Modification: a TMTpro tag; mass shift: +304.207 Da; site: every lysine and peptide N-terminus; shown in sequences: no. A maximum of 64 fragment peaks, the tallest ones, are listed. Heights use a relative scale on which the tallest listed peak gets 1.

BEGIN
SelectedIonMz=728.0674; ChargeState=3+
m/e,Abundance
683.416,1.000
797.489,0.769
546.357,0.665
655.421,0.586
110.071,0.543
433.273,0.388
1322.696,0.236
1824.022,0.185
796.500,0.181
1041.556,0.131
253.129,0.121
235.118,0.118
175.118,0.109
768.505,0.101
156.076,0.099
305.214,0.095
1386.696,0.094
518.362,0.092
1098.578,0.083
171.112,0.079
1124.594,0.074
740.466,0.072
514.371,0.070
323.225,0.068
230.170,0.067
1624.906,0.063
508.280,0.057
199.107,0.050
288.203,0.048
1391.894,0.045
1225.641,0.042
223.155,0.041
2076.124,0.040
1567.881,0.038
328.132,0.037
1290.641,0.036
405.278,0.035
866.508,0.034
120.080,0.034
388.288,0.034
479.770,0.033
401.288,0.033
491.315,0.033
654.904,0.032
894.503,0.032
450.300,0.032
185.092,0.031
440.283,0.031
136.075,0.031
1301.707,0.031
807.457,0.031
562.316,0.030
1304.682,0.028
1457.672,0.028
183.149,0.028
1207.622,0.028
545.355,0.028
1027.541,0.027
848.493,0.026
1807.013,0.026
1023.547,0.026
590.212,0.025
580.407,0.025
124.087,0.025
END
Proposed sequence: QLHIPTM(+15.99)EN(+0.98)GPELILR
ID confidence: medium
Runners-up: QLHIP(+15.99)TMEN(+0.98)GPELILR, very low
From protein: Branched-chain-amino-acid aminotransferase, mitochondrial (Bcat2, O35855)
Protein's organism: Mus musculus
Measured neutral mass: 2181.180 Da
Marked peaks, assuming the first:
b3	683.416
y7	797.489
b2	546.357
a3	655.421
imm H	110.071
b1	433.273
y12-CH4SO	1322.696
b4	796.500
y9	1041.556
y1	175.118
a4	768.505
intact tag	305.214
y12	1386.696
a2	518.362
internal-PT-CO	171.112
y10-CH4SO	1124.594
y6	740.466
y4	514.371
internal-PT	199.107
y2	288.203
y11-CH4SO	1225.641
a1	405.278
y3	401.288
y8-H2O	894.503
b7-H2O^2+	562.316
y9-H2O	1023.547
internal-PTM(+15.99)EN(+0.98)	590.212

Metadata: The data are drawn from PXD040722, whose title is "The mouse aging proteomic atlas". Organism of origin: Mus musculus. The sample was digested using trypsin. Spectrometer: Orbitrap Fusion Lumos.